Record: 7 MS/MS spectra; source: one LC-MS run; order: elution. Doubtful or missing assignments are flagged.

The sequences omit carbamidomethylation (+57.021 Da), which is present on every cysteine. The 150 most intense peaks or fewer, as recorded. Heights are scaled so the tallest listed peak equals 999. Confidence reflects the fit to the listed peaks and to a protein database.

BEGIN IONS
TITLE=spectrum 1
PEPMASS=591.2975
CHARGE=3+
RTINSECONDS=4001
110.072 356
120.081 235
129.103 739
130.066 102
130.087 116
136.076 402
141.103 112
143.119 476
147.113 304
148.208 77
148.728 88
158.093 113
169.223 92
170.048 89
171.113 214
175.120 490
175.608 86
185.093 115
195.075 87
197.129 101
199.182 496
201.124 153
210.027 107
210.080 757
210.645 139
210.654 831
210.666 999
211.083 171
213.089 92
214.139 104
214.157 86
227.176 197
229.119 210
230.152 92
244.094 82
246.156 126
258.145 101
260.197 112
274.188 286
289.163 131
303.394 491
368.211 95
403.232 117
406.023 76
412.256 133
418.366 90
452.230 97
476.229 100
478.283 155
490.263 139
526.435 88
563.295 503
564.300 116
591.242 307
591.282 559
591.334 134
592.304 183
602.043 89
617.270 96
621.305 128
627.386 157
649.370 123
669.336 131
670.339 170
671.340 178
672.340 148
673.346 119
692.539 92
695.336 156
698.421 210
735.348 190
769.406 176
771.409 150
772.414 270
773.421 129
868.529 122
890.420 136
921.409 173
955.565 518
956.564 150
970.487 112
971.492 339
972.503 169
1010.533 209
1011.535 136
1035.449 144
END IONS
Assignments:
175.120	y1
274.188	y2
403.232	y3
490.263	y4
621.305	y5
735.348	y6
921.409	y8
1035.449	y9
368.211	b6++
158.093	y1-NH3
110.072	imm H
Potential peptides: {"KLNIEHNADNMSEVR isolated at M+2": "90%"}

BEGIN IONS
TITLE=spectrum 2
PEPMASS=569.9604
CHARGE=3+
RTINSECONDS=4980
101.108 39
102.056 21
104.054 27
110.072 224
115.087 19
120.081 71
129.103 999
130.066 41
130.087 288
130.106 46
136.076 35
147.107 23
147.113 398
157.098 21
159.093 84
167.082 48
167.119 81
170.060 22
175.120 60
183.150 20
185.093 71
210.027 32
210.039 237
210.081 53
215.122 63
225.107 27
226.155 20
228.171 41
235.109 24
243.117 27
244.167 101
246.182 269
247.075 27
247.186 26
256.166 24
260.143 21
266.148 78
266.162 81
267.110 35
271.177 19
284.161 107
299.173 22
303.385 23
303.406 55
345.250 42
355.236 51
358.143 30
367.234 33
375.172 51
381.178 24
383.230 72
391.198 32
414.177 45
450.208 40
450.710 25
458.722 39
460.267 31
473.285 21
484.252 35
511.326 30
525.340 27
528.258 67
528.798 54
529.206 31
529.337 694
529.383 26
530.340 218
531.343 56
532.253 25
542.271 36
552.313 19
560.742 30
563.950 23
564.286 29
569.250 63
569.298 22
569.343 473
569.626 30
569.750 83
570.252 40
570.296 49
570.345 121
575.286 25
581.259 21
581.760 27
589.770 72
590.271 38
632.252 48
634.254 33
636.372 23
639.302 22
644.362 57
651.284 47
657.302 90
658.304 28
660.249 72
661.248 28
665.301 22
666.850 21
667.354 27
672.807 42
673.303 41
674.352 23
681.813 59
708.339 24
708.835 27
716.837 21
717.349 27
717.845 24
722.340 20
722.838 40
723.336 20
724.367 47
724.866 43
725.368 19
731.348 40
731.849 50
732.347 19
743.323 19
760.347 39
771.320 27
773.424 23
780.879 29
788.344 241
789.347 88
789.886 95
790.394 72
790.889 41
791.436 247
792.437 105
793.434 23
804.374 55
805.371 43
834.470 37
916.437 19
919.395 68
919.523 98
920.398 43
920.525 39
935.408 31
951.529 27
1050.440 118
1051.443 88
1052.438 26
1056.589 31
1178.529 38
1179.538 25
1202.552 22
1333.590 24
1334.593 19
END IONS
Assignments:
147.113	y1
246.182	y2
345.250	y3
529.337	y5
644.362	y6
791.436	y7
919.523	y8
460.267	y8++
1056.589	y9
528.798	y9++
666.850	y11++
724.367	y12++
789.886	y13++
260.143	b2
375.172	b3
651.284	b5
788.344	b6
916.437	b7
458.722	b7++
532.253	b8++
1178.529	b9
589.770	b9++
681.813	b11++
731.348	b12++
780.879	b13++
129.103	y1-H2O
130.087	y1-NH3
228.171	y2-H2O
511.326	y5-H2O
256.166	y5-H2O++
773.424	y7-H2O
243.117	b2-NH3
358.143	b3-NH3
634.254	b5-NH3
771.320	b6-NH3
450.208	b7-NH3++
581.259	b9-NH3++
672.807	b11-H2O++
722.340	b12-H2O++
722.838	b12-NH3++
101.108	a1
760.347	a6
563.950	p-NH3+++
569.626	p+++
157.098	int. PS-CO
167.082	int. PS-H2O
185.093	int. PS
247.075	int. MD
266.162	int. HK
267.110	int. EH
284.161	int. PSV
383.230	int. PSVV
391.198	int. KFD
414.177	int. FEH
528.258	int. HKFD
529.206	int. DFEH
542.271	int. FEHK
102.056	imm E
104.054	imm M
110.072	imm H
120.081	imm F
130.106	y1-H2O isotope
247.186	y2 isotope
450.710	b7-NH3++ isotope
530.340	y5 isotope
531.343	y5 2nd isotope
564.286	p-NH3+++ isotope
581.760	b9-NH3++ isotope
590.271	b9++ isotope
667.354	y11++ isotope
673.303	b11-H2O++ isotope
723.336	b12-NH3++ isotope
724.866	y12++ isotope
725.368	y12++ 2nd isotope
731.849	b12++ isotope
732.347	b12++ 2nd isotope
789.347	b6 isotope
790.394	y13++ isotope
790.889	y13++ 2nd isotope
792.437	y7 isotope
793.434	y7 2nd isotope
920.525	y8 isotope
1179.538	b9 isotope
Potential peptides: {"KMDFEHKFDPSVVK isolated at M+1": "99%"}

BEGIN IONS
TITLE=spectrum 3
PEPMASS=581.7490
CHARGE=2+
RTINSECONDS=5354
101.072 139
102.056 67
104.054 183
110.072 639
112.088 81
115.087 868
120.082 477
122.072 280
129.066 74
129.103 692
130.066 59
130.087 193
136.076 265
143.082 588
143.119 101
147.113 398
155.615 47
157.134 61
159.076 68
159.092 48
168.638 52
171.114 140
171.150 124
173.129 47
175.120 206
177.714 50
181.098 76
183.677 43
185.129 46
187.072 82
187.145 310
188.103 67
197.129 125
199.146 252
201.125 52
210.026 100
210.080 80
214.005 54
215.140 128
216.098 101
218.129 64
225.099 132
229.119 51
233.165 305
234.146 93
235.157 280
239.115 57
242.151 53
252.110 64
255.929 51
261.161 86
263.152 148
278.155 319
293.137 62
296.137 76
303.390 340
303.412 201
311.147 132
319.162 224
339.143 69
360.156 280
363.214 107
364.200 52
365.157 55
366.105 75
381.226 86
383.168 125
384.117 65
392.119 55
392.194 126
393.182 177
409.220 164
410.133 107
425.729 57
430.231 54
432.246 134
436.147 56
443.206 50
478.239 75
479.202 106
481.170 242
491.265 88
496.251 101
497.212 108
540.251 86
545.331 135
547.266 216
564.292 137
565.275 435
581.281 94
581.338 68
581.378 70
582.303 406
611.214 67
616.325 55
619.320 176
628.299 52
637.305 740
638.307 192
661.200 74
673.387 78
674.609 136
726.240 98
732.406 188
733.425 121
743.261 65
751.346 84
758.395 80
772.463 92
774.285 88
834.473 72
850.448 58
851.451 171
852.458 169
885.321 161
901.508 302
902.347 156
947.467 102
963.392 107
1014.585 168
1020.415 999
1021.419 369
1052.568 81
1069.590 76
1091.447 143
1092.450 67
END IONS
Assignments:
147.113	y1
278.155	y2
393.182	y3
540.251	y4
637.305	y5
751.346	y6
963.392	y8
1020.415	y9
1091.447	y10
143.082	b2
129.103	y1-H2O
130.087	y1-NH3
115.087	a2
360.156	int. PFD
384.117	int. GN[Ammonia-loss]DN
104.054	imm M
120.082	imm F
638.307	y5 isotope
1021.419	y9 isotope
1092.450	y10 isotope
Potential peptides: {"AAGN[Ammonia-loss]DNPFDMK": "65%", "AAGNDN[Ammonia-loss]PFDMK": "5%"}
The doubt is over which residue is modified.

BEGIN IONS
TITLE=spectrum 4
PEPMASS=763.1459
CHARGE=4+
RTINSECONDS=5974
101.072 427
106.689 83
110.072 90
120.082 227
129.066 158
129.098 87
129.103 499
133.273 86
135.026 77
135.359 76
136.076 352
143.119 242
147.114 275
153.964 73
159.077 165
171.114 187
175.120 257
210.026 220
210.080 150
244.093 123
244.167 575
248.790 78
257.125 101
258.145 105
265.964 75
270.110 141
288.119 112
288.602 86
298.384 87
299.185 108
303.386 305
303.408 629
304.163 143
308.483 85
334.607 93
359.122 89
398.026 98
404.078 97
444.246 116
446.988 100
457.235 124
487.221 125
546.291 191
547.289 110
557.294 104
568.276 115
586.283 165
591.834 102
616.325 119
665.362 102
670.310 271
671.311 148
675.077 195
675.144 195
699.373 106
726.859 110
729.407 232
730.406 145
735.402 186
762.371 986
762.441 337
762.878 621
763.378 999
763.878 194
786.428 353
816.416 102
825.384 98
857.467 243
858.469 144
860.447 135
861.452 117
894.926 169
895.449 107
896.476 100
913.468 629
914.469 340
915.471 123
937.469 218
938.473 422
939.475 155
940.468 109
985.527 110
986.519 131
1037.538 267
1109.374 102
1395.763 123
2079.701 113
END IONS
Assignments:
147.114	y1
244.167	y2
444.246	y4
816.416	y7
913.468	y8
457.235	y8++
299.185	b3
616.325	b6
729.407	b7
786.428	b8
857.467	b9
985.527	b10
557.294	b11++
129.103	y1-H2O
895.449	y8-H2O
257.125	int. GAQ
670.310	int. PDEKAE
101.072	imm Q
120.082	imm F
136.076	imm Y
671.311	int. PDEKAE isotope
730.406	b7 isotope
858.469	b9 isotope
914.469	y8 isotope
915.471	y8 2nd isotope
Potential peptides: {"AARPYGIGAQQFFEKTEIQPDEKAEPK isolated at M+1": "85%"}

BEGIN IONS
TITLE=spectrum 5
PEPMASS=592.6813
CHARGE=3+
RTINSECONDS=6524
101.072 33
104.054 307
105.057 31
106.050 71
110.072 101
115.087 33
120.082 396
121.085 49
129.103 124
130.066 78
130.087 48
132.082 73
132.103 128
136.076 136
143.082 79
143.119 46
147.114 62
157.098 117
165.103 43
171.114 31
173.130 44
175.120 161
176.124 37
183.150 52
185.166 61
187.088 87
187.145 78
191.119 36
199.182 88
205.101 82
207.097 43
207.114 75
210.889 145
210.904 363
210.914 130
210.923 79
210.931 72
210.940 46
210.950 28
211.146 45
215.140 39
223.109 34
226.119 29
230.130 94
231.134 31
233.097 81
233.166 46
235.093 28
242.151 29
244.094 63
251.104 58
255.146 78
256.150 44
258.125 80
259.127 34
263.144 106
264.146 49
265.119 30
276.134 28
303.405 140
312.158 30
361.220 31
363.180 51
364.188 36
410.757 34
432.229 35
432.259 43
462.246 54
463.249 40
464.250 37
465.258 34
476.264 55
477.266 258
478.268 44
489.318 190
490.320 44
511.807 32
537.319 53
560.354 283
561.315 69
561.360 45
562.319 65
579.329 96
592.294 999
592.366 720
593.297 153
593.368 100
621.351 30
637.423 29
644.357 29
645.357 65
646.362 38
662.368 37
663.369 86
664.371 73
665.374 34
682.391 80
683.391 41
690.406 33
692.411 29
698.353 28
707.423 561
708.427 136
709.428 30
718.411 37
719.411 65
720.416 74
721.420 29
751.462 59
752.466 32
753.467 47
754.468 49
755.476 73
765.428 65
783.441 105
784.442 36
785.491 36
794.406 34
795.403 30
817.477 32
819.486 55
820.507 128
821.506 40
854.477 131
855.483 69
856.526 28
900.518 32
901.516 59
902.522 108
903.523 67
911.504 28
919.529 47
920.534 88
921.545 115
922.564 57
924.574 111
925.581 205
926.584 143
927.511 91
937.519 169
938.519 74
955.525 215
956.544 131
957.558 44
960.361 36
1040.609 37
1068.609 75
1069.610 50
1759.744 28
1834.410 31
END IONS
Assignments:
147.114	y1
489.318	y4
560.354	y5
707.423	y6
820.507	y7
410.757	y7++
682.391	b6
783.441	b7
854.477	b8
955.525	b9
1068.609	b10
129.103	y1-H2O
130.087	y1-NH3
765.428	b7-H2O
937.519	b9-H2O
173.130	a2
1040.609	a10
120.082	imm F
121.085	imm F isotope
490.320	y4 isotope
561.360	y5 isotope
683.391	b6 isotope
708.427	y6 isotope
709.428	y6 2nd isotope
784.442	b7 isotope
821.506	y7 isotope
855.483	b8 isotope
938.519	b9-H2O isotope
1069.610	b10 isotope
Potential peptides: {"SIRPLDTATIFASVRK isolated at M+1": "99%"}

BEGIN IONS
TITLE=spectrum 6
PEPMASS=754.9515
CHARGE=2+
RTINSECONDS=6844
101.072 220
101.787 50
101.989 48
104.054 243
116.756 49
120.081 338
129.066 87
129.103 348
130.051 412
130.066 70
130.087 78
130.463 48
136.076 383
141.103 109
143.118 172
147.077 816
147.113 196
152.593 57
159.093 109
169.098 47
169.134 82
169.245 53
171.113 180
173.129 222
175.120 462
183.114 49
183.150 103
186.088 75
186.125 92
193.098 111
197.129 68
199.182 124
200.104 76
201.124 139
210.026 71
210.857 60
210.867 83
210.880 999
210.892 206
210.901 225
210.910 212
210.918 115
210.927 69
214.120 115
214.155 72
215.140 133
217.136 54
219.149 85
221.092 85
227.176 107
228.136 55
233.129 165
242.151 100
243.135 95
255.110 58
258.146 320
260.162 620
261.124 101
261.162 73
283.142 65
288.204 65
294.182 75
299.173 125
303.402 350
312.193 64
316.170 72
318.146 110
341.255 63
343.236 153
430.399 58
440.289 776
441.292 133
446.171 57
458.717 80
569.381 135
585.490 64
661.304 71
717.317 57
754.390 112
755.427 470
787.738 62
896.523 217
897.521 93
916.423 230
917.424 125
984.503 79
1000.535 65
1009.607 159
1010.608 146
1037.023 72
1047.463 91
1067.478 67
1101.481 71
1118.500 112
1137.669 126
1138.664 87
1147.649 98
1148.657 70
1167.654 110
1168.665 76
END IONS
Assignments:
147.113	y1
343.236	y3
440.289	y4
896.523	y8
1009.607	y9
1137.669	y10
201.124	b2
258.146	b3
129.103	y1-H2O
130.087	y1-NH3
183.114	b2-H2O
1147.649	b11-H2O
173.129	a2
101.072	imm Q
441.292	y4 isotope
897.521	y8 isotope
1010.608	y9 isotope
1138.664	y10 isotope
1148.657	b11-H2O isotope
Potential peptides: {"SLGLQLTQNLPPVK isolated at M+1": "99%"}

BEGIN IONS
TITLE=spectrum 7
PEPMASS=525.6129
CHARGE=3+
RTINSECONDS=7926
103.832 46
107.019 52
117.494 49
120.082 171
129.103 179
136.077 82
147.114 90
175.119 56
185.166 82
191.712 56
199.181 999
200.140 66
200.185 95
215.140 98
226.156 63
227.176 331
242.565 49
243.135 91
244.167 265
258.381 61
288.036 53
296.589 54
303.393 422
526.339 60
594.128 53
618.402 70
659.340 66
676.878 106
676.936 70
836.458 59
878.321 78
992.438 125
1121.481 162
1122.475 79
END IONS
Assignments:
147.114	y1
244.167	y2
659.340	y5
992.438	y8
1121.481	y9
227.176	b2
129.103	y1-H2O
226.156	y2-H2O
199.181	a2
215.140	int. LE-CO
243.135	int. LE
120.082	imm F
200.185	a2 isotope
1122.475	y9 isotope
Potential peptides: {"IILLESMDHFMPK isolated at M+1": "99%"}

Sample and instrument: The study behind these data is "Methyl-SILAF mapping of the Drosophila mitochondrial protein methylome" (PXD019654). The sample derives from Drosophila melanogaster. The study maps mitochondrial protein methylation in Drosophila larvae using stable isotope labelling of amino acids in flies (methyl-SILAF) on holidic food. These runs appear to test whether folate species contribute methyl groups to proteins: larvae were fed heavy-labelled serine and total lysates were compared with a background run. Larvae grown on holidic food with light or isotope-labelled serine; total larval proteins reduced, alkylated, trypsin-digested, desalted on C18; LC-MS/MS on Q Exactive HF. Cleaved with trypsin. Ion dissociation was performed by HCD.